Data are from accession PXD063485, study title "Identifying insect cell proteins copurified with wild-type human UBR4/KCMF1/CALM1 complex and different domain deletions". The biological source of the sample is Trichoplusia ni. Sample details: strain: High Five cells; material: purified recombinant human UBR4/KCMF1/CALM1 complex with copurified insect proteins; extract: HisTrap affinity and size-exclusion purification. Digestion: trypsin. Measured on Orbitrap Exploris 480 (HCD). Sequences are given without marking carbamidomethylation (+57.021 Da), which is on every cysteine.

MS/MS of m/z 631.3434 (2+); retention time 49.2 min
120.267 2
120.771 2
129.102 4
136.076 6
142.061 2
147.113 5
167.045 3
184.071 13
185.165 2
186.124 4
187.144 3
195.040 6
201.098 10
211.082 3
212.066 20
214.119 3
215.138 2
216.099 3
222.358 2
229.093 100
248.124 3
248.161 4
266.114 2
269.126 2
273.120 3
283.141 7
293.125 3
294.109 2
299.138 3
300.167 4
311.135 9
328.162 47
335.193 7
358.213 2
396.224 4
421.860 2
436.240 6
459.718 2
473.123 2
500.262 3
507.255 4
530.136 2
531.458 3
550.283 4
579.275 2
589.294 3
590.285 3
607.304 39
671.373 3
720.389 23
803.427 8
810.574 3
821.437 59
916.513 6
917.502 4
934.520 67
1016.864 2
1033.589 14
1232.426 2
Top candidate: NNVLTIGNTSTK - 0.99
Observed mass: 1260.672 Da
Residues whose order the peaks leave open: none
Ions assigned: b2 = 229.09 | y9 = 934.52 | y8 = 821.44 | b3 = 328.16 | y6 = 607.30 | y7 = 720.39 | b2-NH3 = 212.07 | y10 = 1033.59 | a2 = 201.10 | b3-NH3 = 311.14 | y8-H2O = 803.43 | y3 = 335.19 | y4 = 436.24 | y9-H2O = 916.51 | y1 = 147.11 | internal NV-CO = 186.12 | y1-H2O = 129.10 | y9-NH3 = 917.50 | y5 = 550.28 | a3 = 300.17 | y2 = 248.16 | internal LT-CO = 187.14 | internal GNT = 273.12 | b2-H2O = 211.08 | y6-H2O = 589.29 | internal NV = 214.12 | internal NT = 216.10 | internal LT = 215.14